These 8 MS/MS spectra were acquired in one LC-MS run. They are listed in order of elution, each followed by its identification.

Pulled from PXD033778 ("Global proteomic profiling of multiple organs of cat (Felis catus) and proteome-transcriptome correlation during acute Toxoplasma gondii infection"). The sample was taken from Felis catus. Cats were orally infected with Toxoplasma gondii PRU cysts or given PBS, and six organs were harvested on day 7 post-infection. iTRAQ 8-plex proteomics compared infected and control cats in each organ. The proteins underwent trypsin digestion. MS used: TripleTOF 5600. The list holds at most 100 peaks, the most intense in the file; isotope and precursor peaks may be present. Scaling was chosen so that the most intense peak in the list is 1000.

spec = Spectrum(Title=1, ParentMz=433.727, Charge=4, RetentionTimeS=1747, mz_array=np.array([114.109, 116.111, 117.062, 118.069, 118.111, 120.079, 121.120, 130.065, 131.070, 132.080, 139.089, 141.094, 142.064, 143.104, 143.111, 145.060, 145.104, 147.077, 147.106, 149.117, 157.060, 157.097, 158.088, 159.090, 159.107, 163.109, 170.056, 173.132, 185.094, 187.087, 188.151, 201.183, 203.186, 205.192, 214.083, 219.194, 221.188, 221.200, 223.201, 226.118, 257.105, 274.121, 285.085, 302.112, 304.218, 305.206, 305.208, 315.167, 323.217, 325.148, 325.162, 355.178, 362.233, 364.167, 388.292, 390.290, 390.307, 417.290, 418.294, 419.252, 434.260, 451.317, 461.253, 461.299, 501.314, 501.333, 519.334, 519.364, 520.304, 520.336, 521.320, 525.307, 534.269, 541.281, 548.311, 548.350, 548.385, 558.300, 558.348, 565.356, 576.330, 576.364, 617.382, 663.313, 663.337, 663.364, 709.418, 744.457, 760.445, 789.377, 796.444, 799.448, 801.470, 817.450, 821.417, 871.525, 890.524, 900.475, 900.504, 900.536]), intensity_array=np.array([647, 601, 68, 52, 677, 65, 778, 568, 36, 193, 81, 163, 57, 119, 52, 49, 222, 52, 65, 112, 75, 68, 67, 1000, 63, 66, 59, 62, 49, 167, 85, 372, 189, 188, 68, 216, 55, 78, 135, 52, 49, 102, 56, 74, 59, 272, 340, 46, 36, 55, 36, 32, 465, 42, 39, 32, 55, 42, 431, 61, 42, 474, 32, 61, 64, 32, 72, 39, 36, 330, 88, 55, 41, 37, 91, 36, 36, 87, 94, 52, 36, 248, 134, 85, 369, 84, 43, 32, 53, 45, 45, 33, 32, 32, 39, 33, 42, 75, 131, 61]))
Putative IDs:
* (itraq8)-GWDWSSGSNK(itraq8) 0.99
Formula: C63[13C]14H114N20[15N]2O23
Measured neutral mass: 1730.879 Da
Peak annotations:
mz,ion
159.090,W immonium
121.120,reporter ion
118.111,reporter ion
114.109,reporter ion
116.111,reporter ion
451.317,y1
362.233,b1
663.337,b3
548.311,b2
565.356,y2
796.444,y5
709.418,y4

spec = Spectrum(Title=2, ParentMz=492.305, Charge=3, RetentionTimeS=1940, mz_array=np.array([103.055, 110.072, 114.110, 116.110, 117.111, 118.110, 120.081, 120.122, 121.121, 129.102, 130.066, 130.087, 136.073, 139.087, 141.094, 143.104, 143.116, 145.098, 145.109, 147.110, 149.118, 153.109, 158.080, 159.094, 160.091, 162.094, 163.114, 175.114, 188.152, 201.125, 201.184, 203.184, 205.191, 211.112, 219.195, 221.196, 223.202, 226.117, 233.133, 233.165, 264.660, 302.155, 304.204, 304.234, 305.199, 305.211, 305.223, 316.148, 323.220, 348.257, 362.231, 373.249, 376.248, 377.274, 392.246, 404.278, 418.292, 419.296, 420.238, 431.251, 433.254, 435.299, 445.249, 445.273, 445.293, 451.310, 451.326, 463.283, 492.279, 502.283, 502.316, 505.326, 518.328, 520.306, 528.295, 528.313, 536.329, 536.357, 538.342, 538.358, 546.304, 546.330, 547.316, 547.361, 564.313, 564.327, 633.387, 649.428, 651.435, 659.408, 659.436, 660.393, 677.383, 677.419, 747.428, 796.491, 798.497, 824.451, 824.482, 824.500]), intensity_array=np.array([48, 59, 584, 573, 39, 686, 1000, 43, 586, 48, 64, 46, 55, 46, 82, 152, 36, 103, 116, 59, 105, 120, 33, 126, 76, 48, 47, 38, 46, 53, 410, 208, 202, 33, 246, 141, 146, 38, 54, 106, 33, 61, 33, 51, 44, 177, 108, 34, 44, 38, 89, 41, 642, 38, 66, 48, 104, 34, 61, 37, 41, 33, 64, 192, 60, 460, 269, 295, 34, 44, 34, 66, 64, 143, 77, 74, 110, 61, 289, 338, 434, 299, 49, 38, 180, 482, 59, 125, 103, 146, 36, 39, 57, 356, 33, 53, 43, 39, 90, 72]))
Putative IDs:
* (itraq8)-ASTIFLSK(itraq8) 0.99
Formula: C54[13C]14H115N15[15N]2O18
Measured neutral mass: 1473.893 Da
Peak annotations:
mz,ion
118.110,reporter ion
376.248,b1
121.121,reporter ion
114.110,reporter ion
116.110,reporter ion
564.327,b3
677.419,b4
546.330,b3-H2O
463.283,b2
538.342,y2
451.326,y1
445.273,b2-H2O
305.211,tag ion
659.408,b4-H2O
536.329,a3
651.435,y3
824.482,b5
796.491,a5
120.122,reporter ion
798.497,y4
117.111,reporter ion
348.257,a1

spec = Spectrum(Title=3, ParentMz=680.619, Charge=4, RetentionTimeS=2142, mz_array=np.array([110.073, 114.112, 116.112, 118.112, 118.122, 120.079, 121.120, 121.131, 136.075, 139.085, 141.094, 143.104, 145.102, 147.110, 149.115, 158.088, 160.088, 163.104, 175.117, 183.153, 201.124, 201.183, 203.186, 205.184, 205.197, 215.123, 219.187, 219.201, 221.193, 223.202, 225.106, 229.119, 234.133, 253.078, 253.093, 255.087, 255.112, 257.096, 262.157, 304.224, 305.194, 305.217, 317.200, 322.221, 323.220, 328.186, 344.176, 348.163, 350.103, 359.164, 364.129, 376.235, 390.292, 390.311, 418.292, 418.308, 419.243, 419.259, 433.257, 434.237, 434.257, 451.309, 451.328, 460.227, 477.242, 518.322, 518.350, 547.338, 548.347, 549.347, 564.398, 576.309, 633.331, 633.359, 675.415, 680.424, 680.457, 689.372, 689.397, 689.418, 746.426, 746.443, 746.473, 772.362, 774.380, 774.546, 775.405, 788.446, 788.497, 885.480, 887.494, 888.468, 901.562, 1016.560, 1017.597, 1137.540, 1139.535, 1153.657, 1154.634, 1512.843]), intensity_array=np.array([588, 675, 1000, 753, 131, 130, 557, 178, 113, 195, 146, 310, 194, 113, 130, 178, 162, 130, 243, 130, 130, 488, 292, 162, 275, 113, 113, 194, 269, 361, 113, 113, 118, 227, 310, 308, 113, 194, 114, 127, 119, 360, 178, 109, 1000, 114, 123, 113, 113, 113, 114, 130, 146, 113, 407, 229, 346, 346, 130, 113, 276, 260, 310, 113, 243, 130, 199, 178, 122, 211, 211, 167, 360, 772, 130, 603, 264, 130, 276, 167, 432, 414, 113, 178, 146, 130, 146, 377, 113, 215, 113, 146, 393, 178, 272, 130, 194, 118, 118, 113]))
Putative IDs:
* (itraq8)-NVDLLSDM(ox)VQEHDEPILK(itraq8) 0.90
Formula: C104[13C]14H195N29[15N]2O39S
Measured neutral mass: 2718.447 Da
Peak annotations:
mz,ion
116.112,reporter ion
633.359,b3
118.112,reporter ion
114.112,reporter ion
110.073,H immonium
121.120,reporter ion
746.443,b4
419.259,b1
451.328,y1
564.398,y2
118.122,reporter ion
518.322,b2
774.546,y4

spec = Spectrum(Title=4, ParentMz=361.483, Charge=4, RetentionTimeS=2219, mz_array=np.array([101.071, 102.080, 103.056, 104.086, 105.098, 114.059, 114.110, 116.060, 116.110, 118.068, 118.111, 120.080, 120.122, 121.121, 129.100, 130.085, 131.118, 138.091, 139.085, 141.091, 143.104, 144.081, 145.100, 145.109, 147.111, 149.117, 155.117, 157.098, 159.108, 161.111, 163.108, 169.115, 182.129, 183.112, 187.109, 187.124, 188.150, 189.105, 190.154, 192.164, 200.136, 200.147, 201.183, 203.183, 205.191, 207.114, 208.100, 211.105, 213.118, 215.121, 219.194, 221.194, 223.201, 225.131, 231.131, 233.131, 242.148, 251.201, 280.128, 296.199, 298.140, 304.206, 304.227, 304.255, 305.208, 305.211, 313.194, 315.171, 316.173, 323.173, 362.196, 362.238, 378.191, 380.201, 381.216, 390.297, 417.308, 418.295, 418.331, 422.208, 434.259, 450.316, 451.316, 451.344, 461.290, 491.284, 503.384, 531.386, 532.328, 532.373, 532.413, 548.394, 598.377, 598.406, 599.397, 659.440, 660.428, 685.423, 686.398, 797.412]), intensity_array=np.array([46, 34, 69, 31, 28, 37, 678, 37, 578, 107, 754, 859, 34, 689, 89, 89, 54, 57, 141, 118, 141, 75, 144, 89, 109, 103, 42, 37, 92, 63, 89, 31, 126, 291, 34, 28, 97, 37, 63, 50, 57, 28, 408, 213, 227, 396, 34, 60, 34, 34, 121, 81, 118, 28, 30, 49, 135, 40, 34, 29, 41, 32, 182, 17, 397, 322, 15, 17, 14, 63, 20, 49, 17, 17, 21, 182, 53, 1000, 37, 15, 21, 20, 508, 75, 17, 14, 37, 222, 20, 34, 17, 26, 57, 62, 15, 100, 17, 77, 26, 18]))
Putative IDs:
* (itraq8)-ILQVSFK(itraq8) 0.99
Formula: C54[13C]14H115N15[15N]2O16
Measured neutral mass: 1441.903 Da
Peak annotations:
mz,ion
418.295,b1
118.111,reporter ion
121.121,reporter ion
114.110,reporter ion
116.110,reporter ion
451.316,y1
305.211,tag ion
531.386,b2
390.297,a1
659.440,b3
685.423,y3
598.377,y2
101.071,Q immonium
503.384,a2
120.122,reporter ion

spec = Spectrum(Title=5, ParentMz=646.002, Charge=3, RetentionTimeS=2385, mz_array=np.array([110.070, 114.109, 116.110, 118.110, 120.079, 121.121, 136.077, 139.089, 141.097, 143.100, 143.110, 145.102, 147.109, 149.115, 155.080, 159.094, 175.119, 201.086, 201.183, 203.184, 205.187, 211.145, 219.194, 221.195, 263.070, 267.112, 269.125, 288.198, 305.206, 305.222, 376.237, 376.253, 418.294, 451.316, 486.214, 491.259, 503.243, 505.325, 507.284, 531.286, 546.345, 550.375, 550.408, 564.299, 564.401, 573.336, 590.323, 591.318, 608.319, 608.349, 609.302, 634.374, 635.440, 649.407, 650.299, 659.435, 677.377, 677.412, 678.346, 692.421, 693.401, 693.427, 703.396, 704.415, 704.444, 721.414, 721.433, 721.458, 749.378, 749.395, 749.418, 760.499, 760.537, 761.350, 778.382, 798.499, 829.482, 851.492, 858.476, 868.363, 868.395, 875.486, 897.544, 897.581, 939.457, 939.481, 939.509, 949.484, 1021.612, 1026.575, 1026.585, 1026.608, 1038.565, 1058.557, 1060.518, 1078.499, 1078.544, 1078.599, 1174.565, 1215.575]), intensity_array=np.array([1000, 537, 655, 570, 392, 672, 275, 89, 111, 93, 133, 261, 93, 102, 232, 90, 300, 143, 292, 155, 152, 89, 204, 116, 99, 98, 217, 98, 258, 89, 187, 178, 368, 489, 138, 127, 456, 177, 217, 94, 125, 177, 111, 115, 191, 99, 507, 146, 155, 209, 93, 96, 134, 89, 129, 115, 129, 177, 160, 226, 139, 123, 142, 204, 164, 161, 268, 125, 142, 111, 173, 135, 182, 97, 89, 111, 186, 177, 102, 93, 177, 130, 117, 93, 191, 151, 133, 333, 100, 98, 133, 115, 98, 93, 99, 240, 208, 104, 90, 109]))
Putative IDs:
* (itraq8)-AMTLHEAEAFVGAER 0.99
Formula: C77[13C]7H134N23[15N]O26S
Measured neutral mass: 1934.984 Da
Peak annotations:
mz,ion
110.070,H immonium
121.121,reporter ion
116.110,reporter ion
118.110,reporter ion
114.109,reporter ion
590.323,b3-H2O
949.484,y9
175.119,y1
1078.499,y10
507.284,b2
608.349,b3
376.253,b1
721.414,b4
678.346,y6
703.396,b4-H2O
693.427,a4
749.395,y7
1215.575,y11
858.476,b5
1060.518,y10-H2O
531.286,y5
1058.557,b7

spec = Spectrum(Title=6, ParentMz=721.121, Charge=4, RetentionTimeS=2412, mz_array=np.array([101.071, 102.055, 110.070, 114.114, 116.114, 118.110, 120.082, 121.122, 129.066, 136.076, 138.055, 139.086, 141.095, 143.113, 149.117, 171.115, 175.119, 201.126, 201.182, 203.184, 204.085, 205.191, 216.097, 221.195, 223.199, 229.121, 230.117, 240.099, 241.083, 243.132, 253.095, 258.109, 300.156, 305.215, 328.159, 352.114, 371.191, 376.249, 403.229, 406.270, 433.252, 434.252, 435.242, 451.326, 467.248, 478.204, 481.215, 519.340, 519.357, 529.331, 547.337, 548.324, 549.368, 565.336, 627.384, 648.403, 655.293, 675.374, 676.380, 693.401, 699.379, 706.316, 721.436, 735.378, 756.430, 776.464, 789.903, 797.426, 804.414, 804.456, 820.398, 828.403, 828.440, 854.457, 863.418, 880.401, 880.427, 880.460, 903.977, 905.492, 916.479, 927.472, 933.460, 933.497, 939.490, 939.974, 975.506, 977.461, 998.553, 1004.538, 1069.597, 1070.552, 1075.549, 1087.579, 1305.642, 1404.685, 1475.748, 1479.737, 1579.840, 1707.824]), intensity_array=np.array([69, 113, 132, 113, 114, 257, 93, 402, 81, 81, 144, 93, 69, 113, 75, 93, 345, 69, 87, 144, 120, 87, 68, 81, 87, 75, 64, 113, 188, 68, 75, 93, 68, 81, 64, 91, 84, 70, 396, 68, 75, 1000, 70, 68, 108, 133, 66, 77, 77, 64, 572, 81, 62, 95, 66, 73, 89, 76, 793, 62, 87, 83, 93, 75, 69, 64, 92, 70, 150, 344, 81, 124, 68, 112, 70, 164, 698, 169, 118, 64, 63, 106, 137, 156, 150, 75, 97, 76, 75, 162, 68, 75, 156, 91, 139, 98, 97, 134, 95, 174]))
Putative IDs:
* (itraq8)-EIEQEAAVEVSQLRDPQHDLDR 0.99
Formula: C114[13C]7H197N36[15N]O44
Measured neutral mass: 2880.455 Da
Peak annotations:
mz,ion
434.252,b1
676.380,b3
880.427,y7
547.337,b2
121.122,reporter ion
403.229,y3
175.119,y1
804.456,b4
118.110,reporter ion
1707.824,y14
1004.538,b6
933.497,b5
1075.549,b7
939.490,y16^2+
1479.737,y12
478.204,int(DPQH)
110.070,H immonium
116.114,reporter ion
114.114,reporter ion
102.055,E immonium
240.099,int(EQ-H2O)
258.109,int(EQ)
789.903,y13^2+
371.191,int(IEQ)
706.316,int(PQHDLD)
305.215,tag ion
519.340,a2
977.461,y8-H2O
253.095,int(HD)
101.071,Q immonium
216.097,int(SQ)
243.132,int(IE)
300.156,int(AVE)
529.331,b2-H2O
905.492,a5
328.159,y5^2+

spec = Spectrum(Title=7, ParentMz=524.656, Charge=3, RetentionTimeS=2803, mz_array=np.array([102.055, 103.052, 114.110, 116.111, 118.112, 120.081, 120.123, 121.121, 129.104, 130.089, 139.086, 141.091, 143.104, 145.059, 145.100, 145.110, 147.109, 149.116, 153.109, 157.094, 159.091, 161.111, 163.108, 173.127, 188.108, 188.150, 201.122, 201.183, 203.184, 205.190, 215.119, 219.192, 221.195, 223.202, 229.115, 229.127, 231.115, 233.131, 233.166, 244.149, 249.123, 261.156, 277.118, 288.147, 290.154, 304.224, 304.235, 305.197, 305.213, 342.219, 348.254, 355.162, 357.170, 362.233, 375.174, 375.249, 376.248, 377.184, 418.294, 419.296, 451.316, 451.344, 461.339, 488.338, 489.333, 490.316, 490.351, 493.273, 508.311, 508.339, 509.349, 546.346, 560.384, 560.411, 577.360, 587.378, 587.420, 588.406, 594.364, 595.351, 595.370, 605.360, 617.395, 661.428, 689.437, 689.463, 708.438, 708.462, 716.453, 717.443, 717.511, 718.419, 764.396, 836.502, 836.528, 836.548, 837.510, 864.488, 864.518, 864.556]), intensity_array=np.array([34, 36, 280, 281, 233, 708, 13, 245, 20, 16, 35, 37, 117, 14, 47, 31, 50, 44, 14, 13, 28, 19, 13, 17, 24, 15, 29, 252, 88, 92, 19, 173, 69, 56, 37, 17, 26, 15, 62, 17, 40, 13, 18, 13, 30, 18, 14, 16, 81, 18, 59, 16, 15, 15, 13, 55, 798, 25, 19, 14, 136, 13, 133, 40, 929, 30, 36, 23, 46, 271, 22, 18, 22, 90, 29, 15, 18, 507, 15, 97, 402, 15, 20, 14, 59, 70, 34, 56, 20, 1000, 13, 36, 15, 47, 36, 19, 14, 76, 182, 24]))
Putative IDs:
* (itraq8)-ALVEFLSGK(itraq8) 0.99
Formula: C59[13C]14H122N16[15N]2O19
Measured neutral mass: 1570.946 Da
Peak annotations:
mz,ion
717.443,b4
489.333,b2
376.248,b1
588.406,b3
595.370,y3
116.111,reporter ion
114.110,reporter ion
508.339,y2
121.121,reporter ion
118.112,reporter ion
864.518,b5
451.316,y1
461.339,a2
560.411,a3
305.213,tag ion
348.254,a1
708.462,y4
249.123,int(EF-CO)
102.055,E immonium
201.122,int(LS)
577.360,y3-H2O
277.118,int(EF)
173.127,int(LS-CO)
145.059,int(SG)

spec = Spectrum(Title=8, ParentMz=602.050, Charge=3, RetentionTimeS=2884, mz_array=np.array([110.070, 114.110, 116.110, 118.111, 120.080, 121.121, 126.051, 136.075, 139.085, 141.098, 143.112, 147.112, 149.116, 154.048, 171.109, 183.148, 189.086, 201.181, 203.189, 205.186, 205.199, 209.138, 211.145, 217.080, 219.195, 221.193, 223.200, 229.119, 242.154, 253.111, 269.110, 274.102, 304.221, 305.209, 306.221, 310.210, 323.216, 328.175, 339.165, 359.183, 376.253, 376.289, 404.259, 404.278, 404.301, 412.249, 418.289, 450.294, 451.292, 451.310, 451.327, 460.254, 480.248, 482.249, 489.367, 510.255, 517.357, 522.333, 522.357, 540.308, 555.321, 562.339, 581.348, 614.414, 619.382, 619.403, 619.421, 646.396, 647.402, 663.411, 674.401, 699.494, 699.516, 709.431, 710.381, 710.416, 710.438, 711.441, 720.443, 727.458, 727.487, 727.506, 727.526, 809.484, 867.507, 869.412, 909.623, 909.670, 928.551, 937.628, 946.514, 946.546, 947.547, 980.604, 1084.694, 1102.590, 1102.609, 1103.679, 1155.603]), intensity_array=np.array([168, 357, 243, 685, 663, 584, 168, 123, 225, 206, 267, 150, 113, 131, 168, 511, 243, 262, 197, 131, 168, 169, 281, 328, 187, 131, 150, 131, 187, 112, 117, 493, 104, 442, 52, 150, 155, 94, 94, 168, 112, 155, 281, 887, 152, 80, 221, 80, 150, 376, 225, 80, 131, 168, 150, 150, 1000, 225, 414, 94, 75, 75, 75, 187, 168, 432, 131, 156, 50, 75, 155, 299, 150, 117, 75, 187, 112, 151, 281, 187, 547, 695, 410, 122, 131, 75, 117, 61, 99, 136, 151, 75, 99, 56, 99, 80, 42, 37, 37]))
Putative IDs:
* (itraq8)-VLPLPIFTPAK(itraq8) 0.99
Formula: C74[13C]14H146N18[15N]2O19
Measured neutral mass: 1803.128 Da
Peak annotations:
mz,ion
517.357,b2
404.278,b1
727.506,b4
118.111,reporter ion
121.121,reporter ion
305.209,tag ion
619.403,y3
522.357,y2
451.310,y1
114.110,reporter ion
720.443,y4
116.110,reporter ion
614.414,b3
376.289,a1
310.210,y3^2+
489.367,a2
937.628,b6
867.507,y5
1084.694,b7
980.604,y6